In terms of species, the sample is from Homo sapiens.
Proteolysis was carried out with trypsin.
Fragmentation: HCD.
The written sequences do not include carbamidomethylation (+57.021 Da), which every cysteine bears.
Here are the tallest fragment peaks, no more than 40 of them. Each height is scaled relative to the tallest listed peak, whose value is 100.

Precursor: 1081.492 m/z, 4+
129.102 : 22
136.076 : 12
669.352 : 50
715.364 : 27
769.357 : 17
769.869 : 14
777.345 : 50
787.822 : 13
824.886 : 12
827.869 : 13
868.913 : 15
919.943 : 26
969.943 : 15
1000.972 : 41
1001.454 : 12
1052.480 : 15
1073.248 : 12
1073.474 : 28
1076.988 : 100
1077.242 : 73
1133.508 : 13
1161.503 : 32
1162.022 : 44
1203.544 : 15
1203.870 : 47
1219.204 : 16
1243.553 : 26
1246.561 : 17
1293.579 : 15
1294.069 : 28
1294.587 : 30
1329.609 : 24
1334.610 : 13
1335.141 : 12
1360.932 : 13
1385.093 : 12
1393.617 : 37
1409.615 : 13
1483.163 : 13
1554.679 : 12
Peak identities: 669.352 = y5, 1073.474 = y9, 827.869 = y14²⁺, 969.943 = y17²⁺ +LGN, 1161.503 = y20²⁺ +GYY, 1293.579 = y22²⁺ +TY, 1052.480 = y35⁴⁺, 715.364 = b6, 1246.561 = b10, 1409.615 = b11 +Y, 769.357 = b12²⁺ +K, 868.913 = b14²⁺ +QA, 1000.972 = b16²⁺ +TY, 1334.610 = b22²⁺, 1483.163 = b25²⁺ +PAE, 129.102 = y1-H2O, 824.886 = b13-NH3²⁺, 1076.988 = precursor-NH3⁴⁺, 136.076 = Imm-Y, 1077.242 = precursor-NH3⁴⁺ isotope
Sequence: DKDDKISWEEYKQATYGYYLGNPAEFHDSSDHHTFK via the M+1 peak
ID confidence: 0.75
Could also be: DKDDKISWEEYKQATYGYYLGN(+0.98)PAEFHDSSDHHTFK, 0.15
Protein match: Reticulocalbin-1 (RCN1, Q15293)